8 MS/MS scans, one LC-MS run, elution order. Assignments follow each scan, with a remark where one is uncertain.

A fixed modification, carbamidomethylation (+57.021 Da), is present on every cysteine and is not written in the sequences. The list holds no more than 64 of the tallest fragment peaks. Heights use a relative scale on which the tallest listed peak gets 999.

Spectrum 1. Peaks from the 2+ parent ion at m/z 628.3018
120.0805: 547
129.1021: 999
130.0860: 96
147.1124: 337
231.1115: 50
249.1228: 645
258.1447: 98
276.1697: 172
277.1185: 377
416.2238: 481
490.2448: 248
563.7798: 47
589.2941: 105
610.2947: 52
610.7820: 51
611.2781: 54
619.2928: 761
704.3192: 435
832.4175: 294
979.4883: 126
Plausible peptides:
- EFFKDEANQK, 0.99
Mass error: +0.8 ppm
Neutral mass: 1254.589 Da
Peaks accounted for:
120.0805: 547 "imm(F)"
129.1021: 999 "y1-H2O"
130.0860: 96 "y1-NH3"
147.1124: 337 "y1"
231.1115: 50 "unassigned"
249.1228: 645 "a2"
258.1447: 98 "y2-NH3"
276.1697: 172 "int FK"
277.1185: 377 "b2"
416.2238: 481 "unassigned"
490.2448: 248 "y8²⁺"
563.7798: 47 "y9²⁺"
589.2941: 105 "y5"
610.2947: 52 "unassigned"
610.7820: 51 "unassigned"
611.2781: 54 "unassigned"
619.2928: 761 "precursor-H2O²⁺"
704.3192: 435 "y6"
832.4175: 294 "y7"
979.4883: 126 "y8"

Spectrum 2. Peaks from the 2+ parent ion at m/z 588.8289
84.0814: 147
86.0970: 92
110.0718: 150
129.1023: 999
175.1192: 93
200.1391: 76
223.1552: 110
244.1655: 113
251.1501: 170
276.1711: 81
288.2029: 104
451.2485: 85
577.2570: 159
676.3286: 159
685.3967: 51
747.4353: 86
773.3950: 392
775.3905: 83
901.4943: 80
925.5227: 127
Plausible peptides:
- FKKPVWESR, 0.99
Mass error: -1.6 ppm
Neutral mass: 1175.643 Da
Peaks accounted for:
84.0814: 147 "imm(K-NH3)"
86.0970: 92 "unassigned"
110.0718: 150 "unassigned"
129.1023: 999 "unassigned"
175.1192: 93 "y1"
200.1391: 76 "unassigned"
223.1552: 110 "unassigned"
244.1655: 113 "unassigned"
251.1501: 170 "unassigned"
276.1711: 81 "b2"
288.2029: 104 "unassigned"
451.2485: 85 "y7²⁺"
577.2570: 159 "unassigned"
676.3286: 159 "unassigned"
685.3967: 51 "unassigned"
747.4353: 86 "unassigned"
773.3950: 392 "y6"
775.3905: 83 "unassigned"
901.4943: 80 "y7"
925.5227: 127 "unassigned"

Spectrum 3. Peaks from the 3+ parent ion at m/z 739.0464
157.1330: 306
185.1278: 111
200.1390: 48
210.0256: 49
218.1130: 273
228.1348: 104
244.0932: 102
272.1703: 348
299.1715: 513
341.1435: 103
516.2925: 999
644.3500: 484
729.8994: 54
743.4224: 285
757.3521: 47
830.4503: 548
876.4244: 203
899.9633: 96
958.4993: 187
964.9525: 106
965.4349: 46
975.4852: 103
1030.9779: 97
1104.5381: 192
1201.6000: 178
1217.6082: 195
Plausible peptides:
- QIRDEAYVEIKLPGADQAAQ, 0.90
Mass error: -4.8 ppm
Neutral mass: 2214.117 Da
Peaks accounted for:
157.1330: 306 "unassigned"
185.1278: 111 "unassigned"
200.1390: 48 "unassigned"
210.0256: 49 "unassigned"
218.1130: 273 "y2"
228.1348: 104 "unassigned"
244.0932: 102 "int GAD"
272.1703: 348 "unassigned"
299.1715: 513 "unassigned"
341.1435: 103 "int PGAD"
516.2925: 999 "unassigned"
644.3500: 484 "unassigned"
729.8994: 54 "b12²⁺"
743.4224: 285 "unassigned"
757.3521: 47 "y8"
830.4503: 548 "unassigned"
876.4244: 203 "b7"
899.9633: 96 "b16²⁺"
958.4993: 187 "unassigned"
964.9525: 106 "unassigned"
965.4349: 46 "unassigned"
975.4852: 103 "b8"
1030.9779: 97 "unassigned"
1104.5381: 192 "b9"
1201.6000: 178 "unassigned"
1217.6082: 195 "b10"
Likely also present: AINLSESAQVDQQSVQPFPR, 3+, precursor 738.71. Ions: 185.13 = b2; 272.17 = y2; 299.17 = b3; 516.29 = y4; 644.35 = y5; 743.42 = y6; 830.45 = y7; 1201.60 = y10

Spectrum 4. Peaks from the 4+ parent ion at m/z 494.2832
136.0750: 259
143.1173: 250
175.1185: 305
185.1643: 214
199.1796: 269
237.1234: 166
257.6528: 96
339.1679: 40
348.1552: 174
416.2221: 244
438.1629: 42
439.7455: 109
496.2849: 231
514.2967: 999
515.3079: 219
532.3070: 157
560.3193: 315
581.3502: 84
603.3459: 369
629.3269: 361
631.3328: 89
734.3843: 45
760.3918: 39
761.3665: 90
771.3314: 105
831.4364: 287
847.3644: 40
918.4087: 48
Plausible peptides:
- LGSHKGNLALQIIDPIER, 0.90
Mass error: -1.1 ppm
Neutral mass: 1973.104 Da
Peaks accounted for:
136.0750: 259 "unassigned"
143.1173: 250 "a2"
175.1185: 305 "y1"
185.1643: 214 "unassigned"
199.1796: 269 "unassigned"
237.1234: 166 "unassigned"
257.6528: 96 "y4²⁺"
339.1679: 40 "b7-NH3²⁺"
348.1552: 174 "unassigned"
416.2221: 244 "unassigned"
438.1629: 42 "unassigned"
439.7455: 109 "b9²⁺"
496.2849: 231 "b10²⁺"
514.2967: 999 "y4"
515.3079: 219 "unassigned"
532.3070: 157 "unassigned"
560.3193: 315 "b11²⁺"
581.3502: 84 "unassigned"
603.3459: 369 "unassigned"
629.3269: 361 "y5"
631.3328: 89 "unassigned"
734.3843: 45 "unassigned"
760.3918: 39 "unassigned"
761.3665: 90 "unassigned"
771.3314: 105 "unassigned"
831.4364: 287 "unassigned"
847.3644: 40 "unassigned"
918.4087: 48 "unassigned"

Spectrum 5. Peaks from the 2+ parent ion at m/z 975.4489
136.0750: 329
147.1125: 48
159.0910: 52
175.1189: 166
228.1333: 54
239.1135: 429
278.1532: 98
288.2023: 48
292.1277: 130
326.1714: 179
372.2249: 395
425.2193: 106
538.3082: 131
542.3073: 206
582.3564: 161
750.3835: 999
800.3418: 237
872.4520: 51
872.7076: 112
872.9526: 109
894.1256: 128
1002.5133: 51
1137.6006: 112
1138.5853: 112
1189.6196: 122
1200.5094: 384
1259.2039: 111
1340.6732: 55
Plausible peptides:
- THDM(ox)NTANWIPDLFMK, 0.90
Mass error: +1.1 ppm
Neutral mass: 1948.883 Da
Peaks accounted for:
136.0750: 329 "unassigned"
147.1125: 48 "y1"
159.0910: 52 "imm(W)"
175.1189: 166 "unassigned"
228.1333: 54 "unassigned"
239.1135: 429 "b2"
278.1532: 98 "y2"
288.2023: 48 "unassigned"
292.1277: 130 "unassigned"
326.1714: 179 "int IPD"
372.2249: 395 "unassigned"
425.2193: 106 "y3"
538.3082: 131 "y4"
542.3073: 206 "unassigned"
582.3564: 161 "unassigned"
750.3835: 999 "y6"
800.3418: 237 "unassigned"
872.4520: 51 "unassigned"
872.7076: 112 "unassigned"
872.9526: 109 "unassigned"
894.1256: 128 "unassigned"
1002.5133: 51 "unassigned"
1137.6006: 112 "unassigned"
1138.5853: 112 "unassigned"
1189.6196: 122 "unassigned"
1200.5094: 384 "b10"
1259.2039: 111 "unassigned"
1340.6732: 55 "unassigned"

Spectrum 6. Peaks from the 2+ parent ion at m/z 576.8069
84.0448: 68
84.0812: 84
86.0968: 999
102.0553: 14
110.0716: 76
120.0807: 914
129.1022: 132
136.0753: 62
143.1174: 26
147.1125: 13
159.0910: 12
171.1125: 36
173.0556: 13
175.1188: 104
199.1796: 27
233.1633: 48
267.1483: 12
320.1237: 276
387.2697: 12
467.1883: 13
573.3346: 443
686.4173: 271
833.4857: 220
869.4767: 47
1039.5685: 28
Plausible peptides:
- DGFFIGELVR, 0.50
- DGFFLGELVR, 0.50
The sequence fits with Ile and with Leu.
Neutral mass: 1151.599 Da
Peaks accounted for (first sequence):
84.0448: 68 "imm(E-H2O)"
84.0812: 84 "unassigned"
86.0968: 999 "imm(L/I)"
102.0553: 14 "imm(E)"
110.0716: 76 "unassigned"
120.0807: 914 "imm(F)"
129.1022: 132 "unassigned"
136.0753: 62 "unassigned"
143.1174: 26 "int IG-CO"
147.1125: 13 "unassigned"
159.0910: 12 "unassigned"
171.1125: 36 "int IG"
173.0556: 13 "b2"
175.1188: 104 "y1"
199.1796: 27 "unassigned"
233.1633: 48 "unassigned"
267.1483: 12 "unassigned"
320.1237: 276 "b3"
387.2697: 12 "y3"
467.1883: 13 "b4"
573.3346: 443 "y5"
686.4173: 271 "y6"
833.4857: 220 "y7"
869.4767: 47 "unassigned"
1039.5685: 28 "unassigned"

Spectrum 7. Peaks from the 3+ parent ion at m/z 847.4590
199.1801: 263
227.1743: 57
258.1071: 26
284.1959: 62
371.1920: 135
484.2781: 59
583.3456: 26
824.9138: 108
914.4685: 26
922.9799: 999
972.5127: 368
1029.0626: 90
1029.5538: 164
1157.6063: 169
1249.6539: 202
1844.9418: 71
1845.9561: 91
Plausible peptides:
- LLGAEIVPVTAGTGTLKDAMNEALR, 0.90
Mass error: -5.0 ppm
Neutral mass: 2539.355 Da
Peaks accounted for:
199.1801: 263 "a2"
227.1743: 57 "b2"
258.1071: 26 "int GAE"
284.1959: 62 "b3"
371.1920: 135 "int LGAE"
484.2781: 59 "b5"
583.3456: 26 "unassigned"
824.9138: 108 "y16²⁺"
914.4685: 26 "y18-NH3²⁺"
922.9799: 999 "y18²⁺"
972.5127: 368 "y19²⁺"
1029.0626: 90 "y20²⁺"
1029.5538: 164 "unassigned"
1157.6063: 169 "y23²⁺"
1249.6539: 202 "unassigned"
1844.9418: 71 "y18"
1845.9561: 91 "y18 13C"

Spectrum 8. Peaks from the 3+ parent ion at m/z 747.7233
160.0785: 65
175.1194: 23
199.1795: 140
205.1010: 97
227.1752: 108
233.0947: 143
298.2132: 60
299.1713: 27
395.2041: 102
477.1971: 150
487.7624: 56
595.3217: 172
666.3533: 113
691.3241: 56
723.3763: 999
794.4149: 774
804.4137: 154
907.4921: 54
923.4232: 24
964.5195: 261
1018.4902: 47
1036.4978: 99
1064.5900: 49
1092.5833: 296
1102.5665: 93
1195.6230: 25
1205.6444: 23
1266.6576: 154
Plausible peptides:
- MTPTYDTLIIGAGIAGASLGYR, 0.99
Mass error: -1.4 ppm
Neutral mass: 2240.148 Da
Peaks accounted for:
160.0785: 65 "unassigned"
175.1194: 23 "y1"
199.1795: 140 "int LI-CO"
205.1010: 97 "a2"
227.1752: 108 "int LI"
233.0947: 143 "b2"
298.2132: 60 "unassigned"
299.1713: 27 "int IGAG"
395.2041: 102 "y3"
477.1971: 150 "int PTYD"
487.7624: 56 "unassigned"
595.3217: 172 "y5"
666.3533: 113 "y6"
691.3241: 56 "int PTYDTL"
723.3763: 999 "y7"
794.4149: 774 "y8"
804.4137: 154 "unassigned"
907.4921: 54 "y9"
923.4232: 24 "b8"
964.5195: 261 "y10"
1018.4902: 47 "b9-H2O"
1036.4978: 99 "b9"
1064.5900: 49 "unassigned"
1092.5833: 296 "y12"
1102.5665: 93 "unassigned"
1195.6230: 25 "unassigned"
1205.6444: 23 "y13"
1266.6576: 154 "unassigned"

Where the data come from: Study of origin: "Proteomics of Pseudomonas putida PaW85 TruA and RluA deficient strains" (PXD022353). The sample under study is from Pseudomonas putida KT2440. Proteins were cut into peptides with trypsin. Source instrument: LTQ Orbitrap XL.